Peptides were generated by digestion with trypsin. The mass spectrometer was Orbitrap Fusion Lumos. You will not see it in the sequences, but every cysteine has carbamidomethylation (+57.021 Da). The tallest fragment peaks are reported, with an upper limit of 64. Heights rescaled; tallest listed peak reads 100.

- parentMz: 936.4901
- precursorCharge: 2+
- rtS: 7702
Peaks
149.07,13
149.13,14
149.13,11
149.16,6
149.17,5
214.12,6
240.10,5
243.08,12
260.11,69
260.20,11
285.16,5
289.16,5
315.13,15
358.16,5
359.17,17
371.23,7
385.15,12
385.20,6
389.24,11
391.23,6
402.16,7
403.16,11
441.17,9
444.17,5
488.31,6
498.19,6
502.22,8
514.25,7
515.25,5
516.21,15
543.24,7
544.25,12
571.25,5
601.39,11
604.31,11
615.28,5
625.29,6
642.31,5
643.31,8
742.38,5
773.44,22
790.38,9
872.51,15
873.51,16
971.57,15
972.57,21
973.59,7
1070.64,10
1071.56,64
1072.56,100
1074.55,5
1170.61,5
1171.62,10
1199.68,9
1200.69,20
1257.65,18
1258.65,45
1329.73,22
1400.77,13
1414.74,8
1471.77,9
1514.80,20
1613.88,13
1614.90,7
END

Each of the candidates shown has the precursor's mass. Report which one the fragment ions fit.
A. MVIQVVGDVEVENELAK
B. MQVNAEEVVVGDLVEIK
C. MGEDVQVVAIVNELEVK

Option B: MQVNAEEVVVGDLVEIK. Counting the matched b and y ions gives 0 for A, 12 for B and 1 for C.

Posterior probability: 0.99
Fragment matches: 260.11 b2, 773.44 y7, 359.17 b3, 873.51 y8 isotope, 315.13 internal-NAE, 872.51 y8, 971.57 y9, 544.25 b5, 243.08 b2-NH3, 260.20 y2, 601.39 y5, 389.24 y3, 1070.64 y10, 1199.68 y11, 371.23 y3-H2O, 488.31 y4, 285.16 internal-VNA